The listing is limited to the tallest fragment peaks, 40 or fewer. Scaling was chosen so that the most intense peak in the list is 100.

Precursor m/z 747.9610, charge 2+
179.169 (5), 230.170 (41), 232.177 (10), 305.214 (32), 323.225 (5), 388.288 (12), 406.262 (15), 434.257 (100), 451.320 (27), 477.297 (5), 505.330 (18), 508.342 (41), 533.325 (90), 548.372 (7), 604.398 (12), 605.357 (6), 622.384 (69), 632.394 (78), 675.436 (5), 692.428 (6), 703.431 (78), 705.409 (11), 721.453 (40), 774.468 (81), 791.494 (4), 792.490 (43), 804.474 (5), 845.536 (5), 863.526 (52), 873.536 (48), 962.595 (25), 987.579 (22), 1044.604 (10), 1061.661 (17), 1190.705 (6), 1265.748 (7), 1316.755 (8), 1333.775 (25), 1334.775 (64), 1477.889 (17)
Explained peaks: 451.32: y1, 508.34: y2, 622.38: y3, 721.45: y4, 792.49: y5, 863.53: y6, 962.60: y7, 1061.66: y8, 434.26: b1, 533.33: b2, 632.39: b3, 703.43: b4, 774.47: b5, 873.54: b6, 987.58: b7, 1044.60: b8, 605.36: y3-NH3, 406.26: a1, 505.33: a2, 604.40: a3, 675.44: a4, 845.54: a6, 305.21: cleaved tag
Assignment: (tmtpro)-EVVAAVNGK(tmtpro)
Conf.: confident
Calculated mass: 1493.9063 Da | Mass error: +0.8 ppm | Share of listed intensity explained: 79% | Backbone bonds with an ion: 8 of 8 | Residues the ladder does not order: none

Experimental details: The sample was sourced from Mus musculus. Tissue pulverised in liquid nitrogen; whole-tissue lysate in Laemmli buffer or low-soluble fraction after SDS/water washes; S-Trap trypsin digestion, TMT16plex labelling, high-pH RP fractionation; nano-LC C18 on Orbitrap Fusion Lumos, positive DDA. Proteolytic enzyme: trypsin. Spectra from Orbitrap Fusion Lumos.